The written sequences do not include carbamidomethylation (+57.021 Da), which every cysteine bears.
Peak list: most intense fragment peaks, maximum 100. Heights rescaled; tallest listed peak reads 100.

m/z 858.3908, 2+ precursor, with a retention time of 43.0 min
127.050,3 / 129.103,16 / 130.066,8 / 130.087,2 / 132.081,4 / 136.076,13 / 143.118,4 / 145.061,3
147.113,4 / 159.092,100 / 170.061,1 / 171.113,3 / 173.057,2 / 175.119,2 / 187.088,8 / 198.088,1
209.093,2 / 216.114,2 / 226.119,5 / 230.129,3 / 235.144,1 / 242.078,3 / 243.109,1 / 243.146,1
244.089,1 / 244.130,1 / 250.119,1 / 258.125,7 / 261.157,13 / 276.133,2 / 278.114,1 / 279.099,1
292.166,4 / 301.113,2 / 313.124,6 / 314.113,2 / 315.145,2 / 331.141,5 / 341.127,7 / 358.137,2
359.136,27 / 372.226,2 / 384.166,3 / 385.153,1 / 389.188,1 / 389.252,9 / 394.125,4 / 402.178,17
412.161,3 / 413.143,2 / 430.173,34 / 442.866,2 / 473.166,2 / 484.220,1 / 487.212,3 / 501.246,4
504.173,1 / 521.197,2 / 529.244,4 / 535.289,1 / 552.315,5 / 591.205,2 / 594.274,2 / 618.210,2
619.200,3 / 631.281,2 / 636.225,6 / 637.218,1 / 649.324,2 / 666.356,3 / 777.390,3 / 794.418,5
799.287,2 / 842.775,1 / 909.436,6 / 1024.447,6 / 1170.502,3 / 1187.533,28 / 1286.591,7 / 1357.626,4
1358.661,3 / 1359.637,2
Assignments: 147.113 -> y1 +K, 261.157 -> y2 +N, 389.252 -> y3 +K, 552.315 -> y4 +Y, 666.356 -> y5 +N, 794.418 -> y6 +Q, 909.436 -> y7 +D, 1187.533 -> y9 +YD, 594.274 -> y9(2+), 1286.591 -> y10 +V, 1357.626 -> y11 +A, 173.057 -> b2 +N(deam)G, 359.136 -> b3 +W, 430.173 -> b4 +A, 529.244 -> b5 +V, 129.103 -> y1-18, 130.087 -> y1-17, 243.146 -> y2-18, 244.130 -> y2-17, 372.226 -> y3-17, 535.289 -> y4-17, 649.324 -> y5-17, 777.390 -> y6-17, 1170.502 -> y9-17, 341.127 -> b3-18, 412.161 -> b4-18, 413.143 -> b4-17, 145.061 -> a2, 331.141 -> a3, 402.178 -> a4, 501.246 -> a5, 143.118 -> int AV-28, 171.113 -> int AV, 230.129 -> int WA-28, 243.109 -> int QN, 250.119 -> int NY-28, 258.125 -> int WA, 278.114 -> int NY, 279.099 -> int YD, 292.166 -> int YK, 315.145 -> int GWA, 358.137 -> int DQN, 394.125 -> int YDD, 473.166 -> int DDQN, 521.197 -> int DQNY, 136.076 -> imm(Y), 159.092 -> imm(W)
Likeliest peptide: N(deam)GWAVYDDQNYKNK (98%)
Chemical formula: C76H106N20O26
Error: +4.9 ppm
Share of listed intensity explained: 80%
Bonds covered: 11 of 13
Precursor neutral mass: 1714.767 Da

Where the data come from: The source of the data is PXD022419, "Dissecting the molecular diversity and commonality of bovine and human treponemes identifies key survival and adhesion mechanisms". Sample details: material: cell pellet. Proteins were cut into peptides with trypsin. Acquisition instrument: Q Exactive.